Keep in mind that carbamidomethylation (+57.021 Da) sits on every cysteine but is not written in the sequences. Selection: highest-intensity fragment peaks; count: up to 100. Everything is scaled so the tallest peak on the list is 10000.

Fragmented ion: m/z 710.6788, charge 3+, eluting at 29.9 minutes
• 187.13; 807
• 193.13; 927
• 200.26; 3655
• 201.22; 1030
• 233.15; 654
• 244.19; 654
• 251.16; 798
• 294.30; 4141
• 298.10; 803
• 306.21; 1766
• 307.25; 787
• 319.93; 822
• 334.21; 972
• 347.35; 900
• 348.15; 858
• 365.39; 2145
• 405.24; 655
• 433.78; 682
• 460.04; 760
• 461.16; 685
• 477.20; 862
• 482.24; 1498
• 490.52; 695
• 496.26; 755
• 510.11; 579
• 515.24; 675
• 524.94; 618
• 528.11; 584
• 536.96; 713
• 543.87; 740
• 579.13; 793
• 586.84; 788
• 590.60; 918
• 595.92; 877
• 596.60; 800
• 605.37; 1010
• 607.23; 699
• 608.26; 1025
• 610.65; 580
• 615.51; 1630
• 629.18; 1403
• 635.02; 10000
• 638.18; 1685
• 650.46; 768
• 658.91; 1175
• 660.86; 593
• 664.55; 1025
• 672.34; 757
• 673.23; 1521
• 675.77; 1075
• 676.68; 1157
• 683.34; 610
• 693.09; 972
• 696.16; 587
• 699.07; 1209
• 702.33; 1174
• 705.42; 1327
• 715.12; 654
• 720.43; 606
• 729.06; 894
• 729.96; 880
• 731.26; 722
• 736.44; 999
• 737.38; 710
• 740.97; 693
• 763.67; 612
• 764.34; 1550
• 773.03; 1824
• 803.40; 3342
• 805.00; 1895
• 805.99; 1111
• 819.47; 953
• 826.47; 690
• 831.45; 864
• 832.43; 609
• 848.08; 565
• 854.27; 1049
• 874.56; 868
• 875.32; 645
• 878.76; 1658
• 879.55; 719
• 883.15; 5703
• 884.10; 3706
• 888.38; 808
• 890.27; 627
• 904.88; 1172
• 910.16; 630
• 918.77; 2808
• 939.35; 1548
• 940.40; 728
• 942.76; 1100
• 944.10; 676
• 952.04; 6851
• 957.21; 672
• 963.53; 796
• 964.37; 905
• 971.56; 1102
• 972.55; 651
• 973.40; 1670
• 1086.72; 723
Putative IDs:
* NLHCALRPLDHESYEFK as its M+1 isotope (0.60)
* NLHCALR[+0.9840]PLDHESYEFK (0.05)
Either deamidation, or the instrument picked a heavier isotope.
Precursor neutral mass: 2129.015 Da (M+1 peak)
Peak annotations (best match): 200.26 [a2]; 294.30 [y2]; 365.39 [b3]; 405.24 [y3-H2O]; 482.24 [b8²⁺]; 595.92 [b10²⁺]; 635.02 [y15³⁺]; 664.55 [b11²⁺]; 673.23 [y5]; 729.06 [b12²⁺]; 803.40 [y13²⁺]; 854.27 [b14²⁺]; 883.15 [y14²⁺]; 918.77 [b15²⁺]; 939.35 [y7]; 940.40 [y7+i]

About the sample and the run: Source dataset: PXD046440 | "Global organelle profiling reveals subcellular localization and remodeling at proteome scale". Species listed for the study: Homo sapiens and Human coronavirus OC43. Enzyme: trypsin. Instrument = Orbitrap Fusion Lumos; fragmentation = HCD. Low-resolution MS/MS; allow 0.5 m/z on fragment masses.